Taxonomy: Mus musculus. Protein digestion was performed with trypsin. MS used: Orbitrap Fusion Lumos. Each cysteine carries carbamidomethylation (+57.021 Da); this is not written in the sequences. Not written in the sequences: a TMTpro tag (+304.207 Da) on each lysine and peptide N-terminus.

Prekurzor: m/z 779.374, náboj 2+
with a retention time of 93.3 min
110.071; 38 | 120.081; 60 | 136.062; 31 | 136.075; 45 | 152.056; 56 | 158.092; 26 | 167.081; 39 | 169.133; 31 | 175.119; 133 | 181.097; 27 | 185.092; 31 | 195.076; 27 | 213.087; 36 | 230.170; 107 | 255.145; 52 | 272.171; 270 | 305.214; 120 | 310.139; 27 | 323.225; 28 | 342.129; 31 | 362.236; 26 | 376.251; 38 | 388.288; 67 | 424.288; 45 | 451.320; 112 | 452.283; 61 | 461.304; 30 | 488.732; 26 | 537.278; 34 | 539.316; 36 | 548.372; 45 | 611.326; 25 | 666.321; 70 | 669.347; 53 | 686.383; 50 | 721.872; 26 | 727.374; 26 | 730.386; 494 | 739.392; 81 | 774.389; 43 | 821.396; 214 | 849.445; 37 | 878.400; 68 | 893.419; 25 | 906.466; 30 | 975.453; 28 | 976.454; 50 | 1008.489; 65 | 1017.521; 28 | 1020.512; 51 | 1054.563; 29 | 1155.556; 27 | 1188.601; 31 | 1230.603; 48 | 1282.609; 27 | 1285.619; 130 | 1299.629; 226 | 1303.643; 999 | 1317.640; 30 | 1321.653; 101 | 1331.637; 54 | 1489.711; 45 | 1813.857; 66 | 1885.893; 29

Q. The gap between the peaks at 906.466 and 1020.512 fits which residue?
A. The residue mass of asparagine (N) is 114.043, which matches the gap of 114.046.

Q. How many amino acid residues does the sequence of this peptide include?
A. It has 10 residues.

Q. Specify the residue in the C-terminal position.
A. R, that is, arginine.

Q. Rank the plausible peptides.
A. FSFYGNVS[Phospho]PR - confident, 99%

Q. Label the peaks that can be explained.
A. 730.386 -> p-H3PO4^2+; 272.171 -> y2; 175.119 -> y1; 305.214 -> whole tag; 1008.489 -> y9-H3PO4; 452.283 -> b1; 120.081 -> imm(F); 255.145 -> y2-NH3; 1020.512 -> b6; 686.383 -> b3; 424.288 -> a1; 136.075 -> imm(Y); 774.389 -> y7-H3PO4; 849.445 -> b4; 539.316 -> b2; 1188.601 -> b8-H3PO4; 906.466 -> b5; 158.092 -> y1-NH3; 611.326 -> y6-H3PO4